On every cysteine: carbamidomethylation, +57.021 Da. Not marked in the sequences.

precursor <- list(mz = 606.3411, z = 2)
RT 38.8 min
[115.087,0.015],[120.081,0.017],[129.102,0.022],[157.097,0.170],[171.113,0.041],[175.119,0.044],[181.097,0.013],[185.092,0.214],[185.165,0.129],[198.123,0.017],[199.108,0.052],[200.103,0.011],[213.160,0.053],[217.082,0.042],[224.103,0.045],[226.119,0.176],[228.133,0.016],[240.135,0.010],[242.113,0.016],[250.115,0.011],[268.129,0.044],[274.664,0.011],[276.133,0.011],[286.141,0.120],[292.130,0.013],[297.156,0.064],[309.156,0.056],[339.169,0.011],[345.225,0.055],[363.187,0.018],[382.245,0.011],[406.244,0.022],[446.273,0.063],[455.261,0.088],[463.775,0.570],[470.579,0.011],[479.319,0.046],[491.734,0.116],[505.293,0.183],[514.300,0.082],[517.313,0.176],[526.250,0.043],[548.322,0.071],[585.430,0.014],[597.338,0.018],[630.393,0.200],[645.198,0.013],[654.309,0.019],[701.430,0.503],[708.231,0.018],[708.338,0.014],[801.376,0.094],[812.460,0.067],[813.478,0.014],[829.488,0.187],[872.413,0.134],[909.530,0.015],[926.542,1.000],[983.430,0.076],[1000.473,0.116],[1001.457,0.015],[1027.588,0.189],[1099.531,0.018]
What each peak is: 175.119 y1 +R; 345.225 y3 +GI; 446.273 y4 +T; 517.313 y5 +A; 630.393 y6 +L; 701.430 y7 +A; 829.488 y8 +Q; 926.542 y9 +P; 463.775 y9^2+; 1027.588 y10 +T; 514.300 y10^2+; 185.092 b2 +SP; 286.141 b3 +T; 812.460 y8-17; 406.244 y8-18^2+; 455.261 y9-17^2+; 505.293 y10-18^2+; 268.129 b3-18; 157.097 a2; 597.338 parent-18^2+; 171.113 internal-GI; 181.097 internal-PT-18; 198.123 internal-PQ-28; 199.108 internal-PT; 200.103 internal-QA; 226.119 internal-PQ; 297.156 internal-PQA
Likeliest peptide: SPTPQALATGIR (very high, 99%)
Modifications: none | Formula: C52H90N16O17 | Precursor mass error: +0.5 ppm | Explained intensity: 76% | Taxon: Homo sapiens | Order not fixed by the main ion series: S1-P2, G10-I11

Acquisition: This sample is of Homo sapiens origin. The peptide ions were fragmented by HCD.